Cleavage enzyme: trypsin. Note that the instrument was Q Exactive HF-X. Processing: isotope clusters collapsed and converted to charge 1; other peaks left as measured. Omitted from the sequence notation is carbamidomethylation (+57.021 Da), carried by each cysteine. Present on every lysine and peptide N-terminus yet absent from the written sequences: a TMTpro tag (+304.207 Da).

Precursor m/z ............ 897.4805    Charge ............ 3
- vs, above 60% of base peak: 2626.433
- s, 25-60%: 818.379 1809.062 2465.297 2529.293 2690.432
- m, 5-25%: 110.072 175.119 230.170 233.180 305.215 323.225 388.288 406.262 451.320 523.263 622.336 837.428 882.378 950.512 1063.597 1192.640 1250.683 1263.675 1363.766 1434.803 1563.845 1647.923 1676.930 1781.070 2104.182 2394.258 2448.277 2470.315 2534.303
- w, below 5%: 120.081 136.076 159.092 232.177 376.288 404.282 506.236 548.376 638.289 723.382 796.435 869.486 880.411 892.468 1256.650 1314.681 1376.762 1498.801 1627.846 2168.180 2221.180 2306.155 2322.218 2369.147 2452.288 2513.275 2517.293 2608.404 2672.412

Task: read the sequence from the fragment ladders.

Precursor at m/z 897.4805 and 3+, hence neutral mass 2689.420 Da.

Here is the y series, read from the C-terminus and starting from water plus a proton (19.018):
y1 175.119: +156.101 = R
y ion 523.263: +348.144 = a stretch that the mass alone does not identify
y ion 638.289: +115.026 = D
y ion 882.378: +244.089 = a gap that fits D + E, or M(+15.99) + P (order open)
y ion 1314.681: +432.303 = K(+304.21)
y ion 1498.801: +184.120 = a gap that fits A + L/I (order open)
y ion 1627.846: +129.045 = E
Final y -> MH+: 1062.58 = a stretch that the mass alone does not identify

b series, read from the N-terminus, starting from a proton (1.007):
b1 406.262: +405.255 = T with the terminal +304.21
b3 622.336: +216.074 = a gap that fits D + T, or E + S (order open)
b4 723.382: +101.046 = T
b5 837.428: +114.046 = N
b6 950.512: +113.084 = L/I
b7 1063.597: +113.085 = L/I
b8 1192.640: +129.043 = E
b9 1263.675: +71.035 = A
b10 1376.762: +113.087 = L/I
b11 1809.062: +432.300 = K(+304.21)
b ion 2168.180: +359.118 = a stretch that the mass alone does not identify

Combined: T(216.074 Da)TNLLEALK(244.089 Da)D(348.144 Da)R. These steps give only the mass of each gap. Read L as L or I.

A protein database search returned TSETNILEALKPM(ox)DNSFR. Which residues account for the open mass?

216.074 = SE (calculated 216.075)
244.089 = PM(ox) (calculated 244.088)
348.144 = NSF (calculated 348.143)
The peptide's calculated mass is 2689.424 Da.

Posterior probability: 99%
Annotated peaks: 120.08 (imm F); 175.12 (y1); 305.22 (tag ion); 406.26 (b1); 506.24 (y4-17); 523.26 (y4); 622.34 (b3); 638.29 (y5); 723.38 (b4); 818.38 (y7-64); 837.43 (b5); 882.38 (y7); 950.51 (b6); 1063.60 (b7); 1192.64 (b8); 1250.68 (y8-64); 1263.68 (b9); 1314.68 (y8); 1363.77 (y9-64); 1376.76 (b10); 1434.80 (y10-64); 1498.80 (y10); 1563.85 (y11-64); 1627.85 (y11); 1676.93 (y12-64); 1781.07 (a11); 1809.06 (b11); 2104.18 (b14-64); 2168.18 (b14); 2221.18 (y17-64); 2690.43 (precursor)